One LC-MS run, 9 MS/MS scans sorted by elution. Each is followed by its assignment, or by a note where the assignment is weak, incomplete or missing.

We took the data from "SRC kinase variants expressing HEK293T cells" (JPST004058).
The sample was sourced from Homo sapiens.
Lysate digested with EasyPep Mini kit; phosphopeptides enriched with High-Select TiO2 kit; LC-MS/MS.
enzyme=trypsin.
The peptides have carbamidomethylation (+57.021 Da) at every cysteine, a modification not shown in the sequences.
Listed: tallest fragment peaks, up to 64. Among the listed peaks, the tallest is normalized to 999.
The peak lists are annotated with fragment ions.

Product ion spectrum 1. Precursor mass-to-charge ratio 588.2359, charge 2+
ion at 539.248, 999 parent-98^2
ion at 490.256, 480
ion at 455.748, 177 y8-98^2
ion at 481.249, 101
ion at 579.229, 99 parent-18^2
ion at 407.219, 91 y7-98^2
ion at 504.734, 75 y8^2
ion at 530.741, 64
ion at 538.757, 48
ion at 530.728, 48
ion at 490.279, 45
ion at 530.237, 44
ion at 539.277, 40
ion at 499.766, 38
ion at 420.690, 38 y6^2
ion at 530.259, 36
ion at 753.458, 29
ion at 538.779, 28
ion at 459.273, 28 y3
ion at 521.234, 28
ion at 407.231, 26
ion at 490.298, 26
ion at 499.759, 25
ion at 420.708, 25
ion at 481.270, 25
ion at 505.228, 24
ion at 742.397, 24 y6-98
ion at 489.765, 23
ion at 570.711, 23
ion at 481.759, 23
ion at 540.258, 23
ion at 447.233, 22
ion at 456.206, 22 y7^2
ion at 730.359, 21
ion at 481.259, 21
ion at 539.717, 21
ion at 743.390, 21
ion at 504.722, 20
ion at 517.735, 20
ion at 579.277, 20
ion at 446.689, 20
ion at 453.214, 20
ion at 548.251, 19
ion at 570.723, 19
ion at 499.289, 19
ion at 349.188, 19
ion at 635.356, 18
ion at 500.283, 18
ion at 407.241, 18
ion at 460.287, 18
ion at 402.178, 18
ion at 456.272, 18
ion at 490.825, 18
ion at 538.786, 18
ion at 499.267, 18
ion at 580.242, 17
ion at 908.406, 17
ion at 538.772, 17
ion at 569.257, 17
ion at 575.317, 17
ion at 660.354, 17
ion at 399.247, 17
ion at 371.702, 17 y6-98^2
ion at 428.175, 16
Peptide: S(ph)PAS(ph)VDRQR (prob. 99%)
Calculated monoisotopic mass: 1174.4533 Da
Mass error: +3.3 ppm
Matched intensity: 46%
Backbone bonds with an ion: 4 of 8
Taxon: Homo sapiens

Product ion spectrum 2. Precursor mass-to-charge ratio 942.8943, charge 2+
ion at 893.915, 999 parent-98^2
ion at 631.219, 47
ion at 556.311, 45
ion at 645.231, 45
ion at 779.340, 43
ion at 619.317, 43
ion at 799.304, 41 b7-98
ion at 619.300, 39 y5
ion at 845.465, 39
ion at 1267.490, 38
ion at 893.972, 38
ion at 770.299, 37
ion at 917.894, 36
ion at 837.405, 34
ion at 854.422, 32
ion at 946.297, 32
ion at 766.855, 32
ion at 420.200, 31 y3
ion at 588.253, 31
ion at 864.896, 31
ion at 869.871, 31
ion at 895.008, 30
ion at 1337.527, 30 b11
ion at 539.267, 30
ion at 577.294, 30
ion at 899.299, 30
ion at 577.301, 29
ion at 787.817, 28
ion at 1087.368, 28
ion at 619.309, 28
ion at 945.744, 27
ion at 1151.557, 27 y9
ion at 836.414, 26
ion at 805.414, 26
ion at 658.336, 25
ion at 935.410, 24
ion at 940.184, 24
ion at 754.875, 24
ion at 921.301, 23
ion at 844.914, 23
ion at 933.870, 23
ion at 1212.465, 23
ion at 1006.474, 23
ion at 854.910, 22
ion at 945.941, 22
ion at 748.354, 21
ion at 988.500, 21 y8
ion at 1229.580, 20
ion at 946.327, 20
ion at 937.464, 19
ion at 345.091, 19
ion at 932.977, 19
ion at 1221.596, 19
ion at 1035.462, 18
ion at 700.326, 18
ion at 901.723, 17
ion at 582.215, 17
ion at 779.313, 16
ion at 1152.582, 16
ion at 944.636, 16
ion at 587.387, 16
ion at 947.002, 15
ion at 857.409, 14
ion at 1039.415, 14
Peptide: S(ph)VSRGS(ph)YQLQAQMNR (prob. 40%); alternatively S(ph)VS(ph)RGSYQLQAQMNR (prob. 20%); alternatively SVS(ph)RGS(ph)YQLQAQMNR (prob. 20%)
Taxon: Homo sapiens

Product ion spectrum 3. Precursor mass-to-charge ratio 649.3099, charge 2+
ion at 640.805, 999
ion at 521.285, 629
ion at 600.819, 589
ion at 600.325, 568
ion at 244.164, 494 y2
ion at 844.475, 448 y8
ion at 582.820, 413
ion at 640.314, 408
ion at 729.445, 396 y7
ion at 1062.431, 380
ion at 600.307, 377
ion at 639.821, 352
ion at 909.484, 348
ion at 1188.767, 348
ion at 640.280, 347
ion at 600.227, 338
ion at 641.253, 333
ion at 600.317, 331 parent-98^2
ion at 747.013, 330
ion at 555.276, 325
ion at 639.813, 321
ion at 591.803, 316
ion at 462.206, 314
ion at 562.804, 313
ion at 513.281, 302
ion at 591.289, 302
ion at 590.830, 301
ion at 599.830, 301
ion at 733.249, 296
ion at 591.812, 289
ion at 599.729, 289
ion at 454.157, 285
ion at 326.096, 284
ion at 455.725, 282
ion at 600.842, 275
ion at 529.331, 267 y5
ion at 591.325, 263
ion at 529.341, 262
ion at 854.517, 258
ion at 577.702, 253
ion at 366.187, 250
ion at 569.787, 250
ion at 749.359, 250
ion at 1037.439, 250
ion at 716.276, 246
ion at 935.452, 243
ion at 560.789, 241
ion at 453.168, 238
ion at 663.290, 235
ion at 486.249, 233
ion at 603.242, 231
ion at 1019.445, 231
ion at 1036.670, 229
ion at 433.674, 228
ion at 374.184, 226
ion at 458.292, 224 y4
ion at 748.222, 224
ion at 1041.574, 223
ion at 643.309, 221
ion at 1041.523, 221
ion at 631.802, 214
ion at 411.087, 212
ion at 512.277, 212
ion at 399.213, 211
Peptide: GTGS(ph)ADSIATLPK (prob. 95%); alternatively GT(ph)GSADSIATLPK (prob. 5%)
Calculated monoisotopic mass: 1296.5963 Da
Mass error: +6.9 ppm
Matched intensity: 11%
Backbone bonds with an ion: 5 of 12
Taxon: Homo sapiens

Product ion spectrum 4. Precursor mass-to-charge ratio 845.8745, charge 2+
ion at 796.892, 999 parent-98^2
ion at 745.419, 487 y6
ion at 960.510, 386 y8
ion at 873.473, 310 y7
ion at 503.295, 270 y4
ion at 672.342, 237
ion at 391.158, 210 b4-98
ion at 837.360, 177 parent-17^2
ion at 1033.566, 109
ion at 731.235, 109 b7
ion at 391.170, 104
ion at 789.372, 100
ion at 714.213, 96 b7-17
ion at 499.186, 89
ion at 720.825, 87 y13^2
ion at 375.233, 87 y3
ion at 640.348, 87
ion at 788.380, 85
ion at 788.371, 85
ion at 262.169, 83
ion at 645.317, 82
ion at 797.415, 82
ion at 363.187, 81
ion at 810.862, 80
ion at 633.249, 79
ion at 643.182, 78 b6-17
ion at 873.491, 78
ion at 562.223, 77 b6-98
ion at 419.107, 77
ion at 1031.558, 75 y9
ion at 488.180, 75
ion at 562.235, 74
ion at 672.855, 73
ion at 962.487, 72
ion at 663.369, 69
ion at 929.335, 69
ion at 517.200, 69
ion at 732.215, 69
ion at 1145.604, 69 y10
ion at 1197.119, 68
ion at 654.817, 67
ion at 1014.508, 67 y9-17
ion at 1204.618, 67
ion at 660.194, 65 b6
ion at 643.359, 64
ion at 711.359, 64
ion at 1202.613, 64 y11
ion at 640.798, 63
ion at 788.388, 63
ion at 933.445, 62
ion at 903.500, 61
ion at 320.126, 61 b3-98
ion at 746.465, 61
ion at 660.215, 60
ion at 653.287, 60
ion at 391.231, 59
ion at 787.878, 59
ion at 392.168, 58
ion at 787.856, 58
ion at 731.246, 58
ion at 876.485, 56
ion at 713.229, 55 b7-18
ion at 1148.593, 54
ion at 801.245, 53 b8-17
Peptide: SYS(ph)AGNASQLEQLSR (prob. 70%); alternatively S(ph)YSAGNASQLEQLSR (prob. 25%)
Taxon: Homo sapiens

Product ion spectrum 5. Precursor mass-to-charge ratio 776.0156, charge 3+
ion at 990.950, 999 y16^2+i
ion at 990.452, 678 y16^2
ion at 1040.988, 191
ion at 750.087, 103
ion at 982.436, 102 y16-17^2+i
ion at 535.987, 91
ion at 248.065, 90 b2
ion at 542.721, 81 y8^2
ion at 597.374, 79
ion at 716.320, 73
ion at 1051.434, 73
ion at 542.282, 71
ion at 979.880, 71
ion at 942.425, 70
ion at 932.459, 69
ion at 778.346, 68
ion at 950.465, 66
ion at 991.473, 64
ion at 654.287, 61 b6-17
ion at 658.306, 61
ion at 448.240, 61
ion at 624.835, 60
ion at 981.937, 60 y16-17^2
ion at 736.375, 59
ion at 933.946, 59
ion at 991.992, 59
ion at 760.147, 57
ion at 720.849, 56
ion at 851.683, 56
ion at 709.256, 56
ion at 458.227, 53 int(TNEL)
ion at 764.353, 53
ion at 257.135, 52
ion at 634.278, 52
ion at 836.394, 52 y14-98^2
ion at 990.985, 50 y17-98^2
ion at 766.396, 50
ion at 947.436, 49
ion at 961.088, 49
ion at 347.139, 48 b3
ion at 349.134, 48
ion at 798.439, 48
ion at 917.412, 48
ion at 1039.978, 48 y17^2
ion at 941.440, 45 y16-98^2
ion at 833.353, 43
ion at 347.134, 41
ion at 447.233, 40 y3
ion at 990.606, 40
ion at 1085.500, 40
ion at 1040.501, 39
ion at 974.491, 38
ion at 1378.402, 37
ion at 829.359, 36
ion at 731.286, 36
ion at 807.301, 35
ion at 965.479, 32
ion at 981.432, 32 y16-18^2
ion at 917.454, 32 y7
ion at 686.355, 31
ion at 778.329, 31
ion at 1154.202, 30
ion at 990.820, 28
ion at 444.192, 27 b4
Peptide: SCVPLNTNELNS(ph)NENIHYK (prob. 85%)
Calculated monoisotopic mass: 2325.0097 Da
Mass error: +6.6 ppm
Matched intensity: 48%
Backbone bonds with an ion: 6 of 18
Taxon: Homo sapiens

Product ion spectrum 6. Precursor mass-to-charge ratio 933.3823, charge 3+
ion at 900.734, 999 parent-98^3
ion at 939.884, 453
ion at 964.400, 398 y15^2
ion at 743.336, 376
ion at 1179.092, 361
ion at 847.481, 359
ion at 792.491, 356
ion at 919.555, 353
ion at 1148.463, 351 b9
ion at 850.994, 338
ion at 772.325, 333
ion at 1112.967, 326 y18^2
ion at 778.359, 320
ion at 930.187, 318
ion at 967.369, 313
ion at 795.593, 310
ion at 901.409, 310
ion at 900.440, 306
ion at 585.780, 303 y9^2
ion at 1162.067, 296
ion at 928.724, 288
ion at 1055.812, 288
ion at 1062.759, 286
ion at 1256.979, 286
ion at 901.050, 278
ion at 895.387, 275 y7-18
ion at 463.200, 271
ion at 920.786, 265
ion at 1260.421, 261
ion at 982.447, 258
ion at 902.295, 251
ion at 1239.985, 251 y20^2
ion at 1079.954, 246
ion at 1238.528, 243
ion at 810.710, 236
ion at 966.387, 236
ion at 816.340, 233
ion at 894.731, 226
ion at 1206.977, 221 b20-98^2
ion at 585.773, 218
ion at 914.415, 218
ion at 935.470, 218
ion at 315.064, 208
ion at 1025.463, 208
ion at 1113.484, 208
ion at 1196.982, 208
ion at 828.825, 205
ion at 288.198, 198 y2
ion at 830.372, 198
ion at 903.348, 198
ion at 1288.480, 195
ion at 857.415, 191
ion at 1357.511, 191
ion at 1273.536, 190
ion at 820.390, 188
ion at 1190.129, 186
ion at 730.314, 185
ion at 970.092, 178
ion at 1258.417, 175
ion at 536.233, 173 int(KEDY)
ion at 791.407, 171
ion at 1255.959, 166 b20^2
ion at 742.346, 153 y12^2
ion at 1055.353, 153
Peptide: YRSS(ph)PTVYNS(ph)PTDKEDYMTDLR (prob. 30%); alternatively YRSSPTVY(ph)NS(ph)PTDKEDYMTDLR (prob. 15%); alternatively YRSS(ph)PTVY(ph)NSPTDKEDYMTDLR (prob. 15%); alternatively Y(ph)RSSPTVYNS(ph)PTDKEDYMTDLR (prob. 5%)

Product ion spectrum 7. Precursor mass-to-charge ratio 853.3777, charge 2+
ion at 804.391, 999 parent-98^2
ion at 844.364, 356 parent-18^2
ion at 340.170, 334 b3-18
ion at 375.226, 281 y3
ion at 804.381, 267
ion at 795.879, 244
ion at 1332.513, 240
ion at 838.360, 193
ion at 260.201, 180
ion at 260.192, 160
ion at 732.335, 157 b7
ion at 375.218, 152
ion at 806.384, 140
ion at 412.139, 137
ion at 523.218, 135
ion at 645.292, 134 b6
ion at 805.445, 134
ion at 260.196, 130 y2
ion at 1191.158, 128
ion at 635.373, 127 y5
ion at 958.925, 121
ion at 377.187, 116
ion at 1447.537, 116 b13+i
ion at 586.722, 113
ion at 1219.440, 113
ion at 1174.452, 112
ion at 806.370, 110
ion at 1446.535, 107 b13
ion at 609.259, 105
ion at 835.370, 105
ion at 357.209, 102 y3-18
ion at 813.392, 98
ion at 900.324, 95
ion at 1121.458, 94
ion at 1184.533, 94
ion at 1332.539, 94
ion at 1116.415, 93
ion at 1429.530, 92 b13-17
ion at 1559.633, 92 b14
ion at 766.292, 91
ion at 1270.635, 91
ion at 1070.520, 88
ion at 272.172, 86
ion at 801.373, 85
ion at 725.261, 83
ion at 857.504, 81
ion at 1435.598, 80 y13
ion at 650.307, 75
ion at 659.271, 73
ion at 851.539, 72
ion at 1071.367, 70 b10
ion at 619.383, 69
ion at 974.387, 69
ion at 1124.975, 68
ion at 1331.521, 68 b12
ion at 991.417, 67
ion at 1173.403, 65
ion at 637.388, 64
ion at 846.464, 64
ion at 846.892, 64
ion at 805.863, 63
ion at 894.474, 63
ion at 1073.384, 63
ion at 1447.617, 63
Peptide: RNSSEASS(ph)GDFLDLK (prob. 75%); alternatively RNSSEAS(ph)SGDFLDLK (prob. 15%); alternatively RNS(ph)SEASSGDFLDLK (prob. 5%)
Taxon: Homo sapiens

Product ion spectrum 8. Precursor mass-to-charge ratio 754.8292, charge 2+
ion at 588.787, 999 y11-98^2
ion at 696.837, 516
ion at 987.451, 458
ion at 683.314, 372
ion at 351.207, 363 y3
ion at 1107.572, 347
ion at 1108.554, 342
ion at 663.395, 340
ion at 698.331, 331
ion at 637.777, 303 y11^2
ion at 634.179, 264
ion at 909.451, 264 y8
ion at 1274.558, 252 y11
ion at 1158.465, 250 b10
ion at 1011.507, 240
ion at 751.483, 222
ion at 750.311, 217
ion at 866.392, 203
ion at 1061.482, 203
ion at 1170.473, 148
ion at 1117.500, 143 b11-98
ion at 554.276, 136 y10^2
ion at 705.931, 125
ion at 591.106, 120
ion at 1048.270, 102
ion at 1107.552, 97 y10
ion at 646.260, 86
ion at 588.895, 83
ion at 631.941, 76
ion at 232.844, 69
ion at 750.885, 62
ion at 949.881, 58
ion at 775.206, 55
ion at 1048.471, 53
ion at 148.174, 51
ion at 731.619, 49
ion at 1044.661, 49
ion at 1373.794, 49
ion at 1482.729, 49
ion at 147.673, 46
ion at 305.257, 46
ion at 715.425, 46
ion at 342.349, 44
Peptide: AYS(ph)PTCSPTLGFK (prob. 90%)
Calculated monoisotopic mass: 1507.6418 Da
Mass error: +1.3 ppm
Matched intensity: 34%
Backbone bonds with an ion: 4 of 12
Taxon: Homo sapiens

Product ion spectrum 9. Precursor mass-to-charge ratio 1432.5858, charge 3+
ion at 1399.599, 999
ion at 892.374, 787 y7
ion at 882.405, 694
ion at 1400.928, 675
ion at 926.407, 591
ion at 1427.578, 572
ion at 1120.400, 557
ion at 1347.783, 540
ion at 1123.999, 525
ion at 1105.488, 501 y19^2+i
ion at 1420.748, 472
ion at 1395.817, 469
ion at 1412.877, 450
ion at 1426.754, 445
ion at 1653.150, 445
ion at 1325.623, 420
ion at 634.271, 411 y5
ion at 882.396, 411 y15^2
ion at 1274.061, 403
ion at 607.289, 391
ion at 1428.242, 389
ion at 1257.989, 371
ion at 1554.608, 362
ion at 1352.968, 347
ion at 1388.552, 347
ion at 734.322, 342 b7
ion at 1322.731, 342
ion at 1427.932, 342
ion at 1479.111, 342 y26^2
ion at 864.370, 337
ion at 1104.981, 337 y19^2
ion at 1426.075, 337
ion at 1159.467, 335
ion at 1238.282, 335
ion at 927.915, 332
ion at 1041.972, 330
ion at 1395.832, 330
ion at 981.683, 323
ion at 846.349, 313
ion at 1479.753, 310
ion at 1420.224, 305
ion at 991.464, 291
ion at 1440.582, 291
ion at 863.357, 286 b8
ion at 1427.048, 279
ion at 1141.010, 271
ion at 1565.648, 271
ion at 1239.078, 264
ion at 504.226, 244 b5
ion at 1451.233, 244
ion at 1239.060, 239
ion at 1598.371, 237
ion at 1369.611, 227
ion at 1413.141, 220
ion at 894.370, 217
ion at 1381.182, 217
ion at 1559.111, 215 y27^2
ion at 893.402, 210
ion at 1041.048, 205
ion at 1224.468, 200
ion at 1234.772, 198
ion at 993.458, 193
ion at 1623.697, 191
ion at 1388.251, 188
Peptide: LSSSEETESTQCCPGS(ph)PVAQTESPCDLSSIVEEENTDR (prob. 40%); alternatively LSSSEETESTQCCPGSPVAQTES(ph)PCDLSSIVEEENTDR (prob. 10%)